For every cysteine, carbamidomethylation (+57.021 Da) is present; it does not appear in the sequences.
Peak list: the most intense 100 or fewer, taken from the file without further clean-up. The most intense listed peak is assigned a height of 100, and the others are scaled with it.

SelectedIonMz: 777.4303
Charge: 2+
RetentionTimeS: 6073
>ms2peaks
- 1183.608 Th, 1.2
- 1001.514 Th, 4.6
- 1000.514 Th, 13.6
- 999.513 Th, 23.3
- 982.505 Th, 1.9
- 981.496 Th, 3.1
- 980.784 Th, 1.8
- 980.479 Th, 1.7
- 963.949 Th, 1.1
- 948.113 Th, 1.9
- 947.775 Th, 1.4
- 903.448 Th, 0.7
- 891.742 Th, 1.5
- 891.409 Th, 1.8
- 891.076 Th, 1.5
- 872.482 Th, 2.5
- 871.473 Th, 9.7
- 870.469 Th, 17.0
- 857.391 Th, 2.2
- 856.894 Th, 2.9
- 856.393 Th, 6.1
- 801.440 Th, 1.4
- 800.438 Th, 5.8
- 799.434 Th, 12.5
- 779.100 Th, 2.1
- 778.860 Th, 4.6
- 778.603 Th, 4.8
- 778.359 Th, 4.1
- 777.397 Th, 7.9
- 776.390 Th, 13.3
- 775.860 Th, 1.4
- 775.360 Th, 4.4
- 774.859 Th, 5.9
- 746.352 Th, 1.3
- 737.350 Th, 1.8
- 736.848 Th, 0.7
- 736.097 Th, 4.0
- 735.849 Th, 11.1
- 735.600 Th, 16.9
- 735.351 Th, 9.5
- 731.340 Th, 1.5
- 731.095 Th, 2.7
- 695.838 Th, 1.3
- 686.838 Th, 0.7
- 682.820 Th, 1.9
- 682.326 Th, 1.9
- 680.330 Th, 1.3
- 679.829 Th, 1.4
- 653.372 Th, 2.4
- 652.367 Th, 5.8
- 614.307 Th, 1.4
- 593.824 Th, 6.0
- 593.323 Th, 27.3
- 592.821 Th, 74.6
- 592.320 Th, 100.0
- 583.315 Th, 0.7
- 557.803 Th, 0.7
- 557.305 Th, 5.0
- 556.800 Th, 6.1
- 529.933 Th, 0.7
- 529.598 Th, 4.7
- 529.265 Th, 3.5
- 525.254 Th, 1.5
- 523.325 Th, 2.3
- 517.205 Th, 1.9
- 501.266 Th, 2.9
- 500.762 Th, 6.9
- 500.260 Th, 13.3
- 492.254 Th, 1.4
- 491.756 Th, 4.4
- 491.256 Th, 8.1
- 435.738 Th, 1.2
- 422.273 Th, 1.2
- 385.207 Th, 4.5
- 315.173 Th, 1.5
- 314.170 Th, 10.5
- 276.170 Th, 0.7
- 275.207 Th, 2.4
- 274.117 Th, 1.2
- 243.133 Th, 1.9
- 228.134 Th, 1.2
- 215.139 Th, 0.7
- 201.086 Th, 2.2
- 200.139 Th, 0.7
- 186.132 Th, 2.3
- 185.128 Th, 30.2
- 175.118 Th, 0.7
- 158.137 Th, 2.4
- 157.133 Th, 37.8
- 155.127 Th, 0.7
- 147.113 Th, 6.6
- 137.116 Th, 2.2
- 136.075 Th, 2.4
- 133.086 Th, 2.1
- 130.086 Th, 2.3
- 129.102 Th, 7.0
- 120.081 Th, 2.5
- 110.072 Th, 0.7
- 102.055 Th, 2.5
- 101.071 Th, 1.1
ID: LEKALEAFETFKK
Reliability: 99%
PTMs: none
Calculated monoisotopic mass: 1552.8501 Da
Precursor error: -2.6 ppm
Matched intensity: 75%
Cleavages seen: 11 of 12
Source protein: Sorbitol dehydrogenase (SORD, Q00796)
Location: 328-340
Species: Homo sapiens
Neutral mass: 1552.846 Da
Order not fixed by the main ion series: L1-E2
Matched peaks:
mz,ion
102.055,imm(E)
120.081,imm(F)
129.102,y1-H2O
130.086,y1-NH3
147.113,y1
157.133,internal AL-CO
158.137,internal AL-CO M+1
185.128,internal AL
186.132,internal AL M+1
200.139,internal KA
201.086,internal EA
215.139,a2
243.133,b2
275.207,y2
276.170,internal FK
314.170,internal ALE
315.173,internal ALE M+1
385.207,internal ALEA
422.273,y3
435.738,y7++
491.256,y8-H2O++
491.756,y8-H2O++ M+1
492.254,y8-H2O++ M+2
500.260,y8++
500.762,y8++ M+1
501.266,y8++ M+2
523.325,y4
556.800,y9++
557.305,y9++ M+1
557.803,y9++ M+2
583.315,y10-H2O++
592.320,y10++
592.821,y10++ M+1
593.323,y10++ M+2
593.824,y10++ M+3
652.367,y5
653.372,y5 M+1
799.434,y6
800.438,y6 M+1
801.440,y6 M+2
870.469,y7
871.473,y7 M+1
872.482,y7 M+2
981.496,y8-H2O
982.505,y8-H2O M+1
999.513,y8
1000.514,y8 M+1
1001.514,y8 M+2

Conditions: The sample originates from Homo sapiens. The sample: material: prostate tissue (FFPE radical prostatectomy); extract: whole cell protein extract, SAX fractionated; method: Super-SILAC spike-in reference, Q Exactive. Fragmentation was carried out by HCD.